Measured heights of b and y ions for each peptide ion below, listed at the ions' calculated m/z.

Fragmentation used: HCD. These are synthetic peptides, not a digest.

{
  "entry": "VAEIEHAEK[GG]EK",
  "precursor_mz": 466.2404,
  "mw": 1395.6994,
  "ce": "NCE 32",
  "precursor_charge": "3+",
  "MZ": [147.113, 171.113, 276.155, 300.155, 428.220, 492.741, 518.293, 549.283, 613.804, 647.336, 649.323, 718.373, 855.432, 984.474, 1097.559],
  "y": [1500, 3701, 900, 300, 6299, 2500, 1700, 3799, 4500, 1801, 10000, 3899, 2800, 1700, 500],
  "ion": ["y1", "b2", "y2", "b3", "y6^2+", "y7^2+", "y3", "y8^2+", "y9^2+", "y4", "y10^2+", "y5", "y6", "y7", "y8"]
}

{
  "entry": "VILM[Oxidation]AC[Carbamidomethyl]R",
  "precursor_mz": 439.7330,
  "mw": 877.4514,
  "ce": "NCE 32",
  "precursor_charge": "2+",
  "MZ": [175.119, 213.160, 277.115, 326.244, 333.657, 335.150, 406.187, 553.222, 666.306, 779.390],
  "y": [968, 3386, 161, 323, 1613, 484, 3708, 5000, 10000, 1451],
  "ion": ["y1", "b2", "y4^2+", "b3", "y5^2+", "y2", "y3", "y4", "y5", "y6"]
}

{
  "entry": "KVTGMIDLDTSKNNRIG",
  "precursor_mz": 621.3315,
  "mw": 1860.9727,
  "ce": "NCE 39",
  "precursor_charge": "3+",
  "MZ": [228.171, 329.218, 345.224, 351.206, 394.722, 445.246, 459.267, 502.760, 517.280, 559.302, 573.310, 616.815, 630.364, 673.357, 701.405, 745.391, 767.388, 788.437, 817.912, 889.485, 1004.512, 1117.596, 1232.623, 1345.707],
  "y": [1923, 385, 1539, 1154, 1154, 2308, 3077, 1154, 1923, 1539, 10000, 1539, 769, 1539, 4230, 1923, 769, 6155, 769, 8460, 6925, 3462, 5385, 1154],
  "ion": ["b2", "b3", "y3", "y6^2+", "y7^2+", "y8^2+", "y4", "y9^2+", "b5", "y10^2+", "y5", "y11^2+", "b6", "y12^2+", "y6", "b7", "y14^2+", "y7", "y15^2+", "y8", "y9", "y10", "y11", "y12"]
}

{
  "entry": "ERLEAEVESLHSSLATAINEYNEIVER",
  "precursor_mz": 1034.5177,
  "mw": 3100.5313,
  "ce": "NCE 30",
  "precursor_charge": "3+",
  "MZ": [175.119, 286.151, 304.162, 399.235, 403.230, 478.738, 516.314, 522.254, 528.278, 583.278, 599.315, 645.357, 647.325, 690.841, 725.862, 728.357, 734.357, 759.400, 790.899, 817.923, 826.418, 827.426, 876.942, 904.955, 912.460, 922.463, 956.468, 969.002, 973.484, 1026.024, 1043.500, 1051.505, 1073.542, 1090.545, 1156.584, 1165.548, 1172.077, 1278.632, 1293.643, 1349.670, 1450.717, 1521.754, 1634.838, 1808.902],
  "y": [1801, 500, 1200, 600, 1600, 400, 1500, 700, 700, 100, 200, 800, 6899, 6899, 6899, 1500, 5498, 2000, 5298, 1500, 10000, 4299, 4099, 800, 4399, 3301, 2100, 2300, 1700, 1500, 1700, 2600, 400, 1500, 7798, 8599, 200, 6401, 1801, 4500, 5498, 3799, 700, 700],
  "ion": ["y1", "b2", "y2", "b3", "y3", "b8^2+", "y4", "b9^2+", "b4", "y9^2+", "b5", "y5", "b11^2+", "b12^2+", "y12^2+", "b6", "b13^2+", "y6", "b14^2+", "y14^2+", "b15^2+", "b7", "b16^2+", "y16^2+", "b17^2+", "y7", "b8", "b18^2+", "y17^2+", "b19^2+", "b9", "y8", "y19^2+", "b20^2+", "b10", "y9", "b21^2+", "y10", "b11", "y11", "y12", "y13", "y14", "y16"]
}

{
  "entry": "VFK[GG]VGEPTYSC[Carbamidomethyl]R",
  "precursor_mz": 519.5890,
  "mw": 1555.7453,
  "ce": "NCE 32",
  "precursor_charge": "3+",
  "MZ": [175.119, 247.144, 293.126, 335.150, 343.650, 392.176, 422.182, 489.282, 585.245, 588.350, 655.812, 686.293, 774.414, 783.345, 912.388, 969.409, 972.515, 1068.478],
  "y": [1400, 1100, 500, 900, 200, 6299, 5400, 2600, 10000, 600, 800, 6401, 1899, 7900, 400, 3799, 300, 1400],
  "ion": ["y1", "b2", "y4^2+", "y2", "y5^2+", "y6^2+", "y3", "b3", "y4", "b4", "y10^2+", "y5", "b6", "y6", "y7", "y8", "b8", "y9"]
}

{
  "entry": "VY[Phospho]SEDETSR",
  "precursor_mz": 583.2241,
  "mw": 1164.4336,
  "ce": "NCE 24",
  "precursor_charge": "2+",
  "MZ": [175.119, 262.151, 343.105, 363.199, 430.137, 492.241, 533.690, 559.180, 607.268, 674.207, 736.311, 803.250, 823.343, 1066.372],
  "y": [400, 400, 7202, 900, 900, 1000, 100, 700, 1500, 700, 900, 300, 10000, 3301],
  "ion": ["y1", "y2", "b2", "y3", "b3", "y4", "y8^2+", "b4", "y5", "b5", "y6", "b6", "y7", "y8"]
}

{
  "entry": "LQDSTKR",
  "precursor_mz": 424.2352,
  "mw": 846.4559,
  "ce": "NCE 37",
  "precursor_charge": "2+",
  "MZ": [175.119, 242.150, 246.150, 303.214, 303.664, 404.262, 491.294, 606.321, 734.379],
  "y": [7500, 1200, 700, 800, 300, 700, 5898, 10000, 3401],
  "ion": ["y1", "b2", "y4^2+", "y2", "y5^2+", "y3", "y4", "y5", "y6"]
}

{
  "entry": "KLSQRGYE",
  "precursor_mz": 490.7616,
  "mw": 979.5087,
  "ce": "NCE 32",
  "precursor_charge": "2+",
  "MZ": [148.060, 242.186, 417.235, 524.246, 652.305, 739.337, 833.463, 852.421],
  "y": [400, 400, 300, 200, 500, 10000, 200, 8101],
  "ion": ["y1", "b2", "b7^2+", "y4", "y5", "y6", "b7", "y7"]
}

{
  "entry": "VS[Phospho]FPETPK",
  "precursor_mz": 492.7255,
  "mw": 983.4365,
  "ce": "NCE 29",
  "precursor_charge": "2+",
  "MZ": [147.113, 244.166, 267.074, 286.158, 345.213, 359.692, 443.191, 474.256, 571.309, 718.377, 885.375],
  "y": [1000, 4600, 900, 3501, 1700, 200, 300, 1000, 10000, 2500, 1100],
  "ion": ["y1", "y2", "b2", "y5^2+", "y3", "y6^2+", "y7^2+", "y4", "y5", "y6", "y7"]
}

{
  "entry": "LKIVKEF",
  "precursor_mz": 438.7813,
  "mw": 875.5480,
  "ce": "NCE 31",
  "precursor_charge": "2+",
  "MZ": [166.086, 242.186, 295.129, 355.270, 382.239, 423.224, 454.339, 522.292, 635.376, 763.471],
  "y": [5298, 4299, 600, 2000, 4199, 10000, 500, 4600, 6201, 2600],
  "ion": ["y1", "b2", "y2", "b3", "y6^2+", "y3", "b4", "y4", "y5", "y6"]
}

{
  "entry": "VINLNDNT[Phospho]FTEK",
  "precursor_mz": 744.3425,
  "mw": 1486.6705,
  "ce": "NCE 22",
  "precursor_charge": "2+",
  "MZ": [147.113, 213.160, 276.155, 327.203, 377.203, 440.287, 524.271, 554.330, 638.266, 669.357, 705.286, 783.400, 819.328, 934.355, 1048.398, 1161.482, 1275.525],
  "y": [1000, 5400, 900, 6299, 1899, 2900, 1300, 1000, 9502, 600, 700, 600, 1300, 3501, 10000, 3899, 9800],
  "ion": ["y1", "b2", "y2", "b3", "y3", "b4", "y4", "b5", "y10^2+", "b6", "y5", "b7", "y6", "y7", "y8", "y9", "y10"]
}

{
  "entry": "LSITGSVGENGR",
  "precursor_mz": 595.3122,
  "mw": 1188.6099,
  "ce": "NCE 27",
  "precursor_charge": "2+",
  "MZ": [175.119, 201.123, 232.140, 314.207, 346.183, 415.255, 438.712, 472.277, 475.226, 495.254, 532.247, 538.770, 559.309, 631.316, 658.377, 718.348, 775.369, 876.417, 989.501, 1076.533],
  "y": [100, 3101, 300, 700, 800, 2100, 1300, 200, 700, 2400, 6602, 300, 100, 2400, 100, 2600, 9102, 10000, 1500, 1000],
  "ion": ["y1", "b2", "y2", "b3", "y3", "b4", "y9^2+", "b5", "y4", "y10^2+", "y5", "y11^2+", "b6", "y6", "b7", "y7", "y8", "y9", "y10", "y11"]
}

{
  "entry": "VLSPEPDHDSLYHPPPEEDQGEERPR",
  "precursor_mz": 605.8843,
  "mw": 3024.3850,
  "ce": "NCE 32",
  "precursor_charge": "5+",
  "MZ": [175.119, 213.160, 214.640, 272.172, 279.161, 300.192, 428.273, 436.223, 447.872, 480.223, 493.736, 512.574, 557.315, 558.257, 622.779, 671.305, 679.320, 717.663, 719.831, 763.349, 768.358, 801.691, 834.042, 836.887, 909.407, 918.419, 938.418, 986.465, 1018.477, 1075.990, 1077.485, 1115.508, 1250.560, 1341.603, 1438.656],
  "y": [227, 2615, 227, 341, 568, 454, 341, 2500, 568, 3408, 341, 4658, 341, 682, 227, 3408, 227, 454, 5342, 1136, 10000, 341, 3408, 909, 227, 454, 114, 114, 454, 227, 227, 114, 227, 227, 114],
  "ion": ["y1", "b2", "y3^2+", "y2", "y4^2+", "b3", "y3", "y7^2+", "y11^3+", "y12^3+", "y8^2+", "y13^3+", "y4", "y9^2+", "y10^2+", "y11^2+", "y17^3+", "y18^3+", "y12^2+", "y19^3+", "y13^2+", "y20^3+", "y21^3+", "y14^2+", "y23^3+", "y15^2+", "y24^3+", "y8", "y17^2+", "y18^2+", "b10", "y9", "y21^2+", "y11", "y12"]
}

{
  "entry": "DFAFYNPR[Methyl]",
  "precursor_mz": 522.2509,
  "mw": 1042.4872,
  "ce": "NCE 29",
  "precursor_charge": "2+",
  "MZ": [189.135, 263.103, 286.187, 334.140, 355.685, 400.230, 481.208, 563.294, 710.362, 781.399],
  "y": [300, 7300, 1200, 3401, 300, 1700, 300, 7500, 8198, 10000],
  "ion": ["y1", "b2", "y2", "b3", "y5^2+", "y3", "b4", "y4", "y5", "y6"]
}